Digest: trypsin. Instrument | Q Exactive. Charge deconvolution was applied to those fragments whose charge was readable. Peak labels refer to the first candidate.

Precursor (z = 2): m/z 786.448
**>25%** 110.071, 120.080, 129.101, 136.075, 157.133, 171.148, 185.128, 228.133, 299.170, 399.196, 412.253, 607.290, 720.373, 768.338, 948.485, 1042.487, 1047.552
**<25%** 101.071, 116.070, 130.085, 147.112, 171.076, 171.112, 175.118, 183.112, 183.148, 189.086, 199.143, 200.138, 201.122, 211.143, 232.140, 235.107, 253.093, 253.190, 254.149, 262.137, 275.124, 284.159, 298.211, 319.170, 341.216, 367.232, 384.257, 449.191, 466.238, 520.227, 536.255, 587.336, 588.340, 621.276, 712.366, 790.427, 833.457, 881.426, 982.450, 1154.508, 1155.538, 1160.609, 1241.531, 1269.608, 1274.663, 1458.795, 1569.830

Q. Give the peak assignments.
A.
y1 +K 147.112
y2 +D 262.137
y3 +H 399.196
y4 +H 536.255
y5 +A 607.290
y6 +I 720.373
y7 +I 833.457
y8 +D 948.485
y9 +V 1047.552
y13 1458.795
b2 +IA 185.128
b3 +L 298.211
b4 +N 412.253
y1-H2O 129.101
y1-NH3 130.085
a2 157.133
a4 384.257
int. LN-CO 200.138
int. LN 228.133
int. HD 253.093
int. HH 275.124
int. ALN 299.170
int. LNL 341.216
H immonium 110.071

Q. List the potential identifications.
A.
#1 IALNLVDIIAHHDK - 99%

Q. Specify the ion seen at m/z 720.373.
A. mz=720.373; ion=y6; description=the last 6 residues (IAHHDK), charge 1+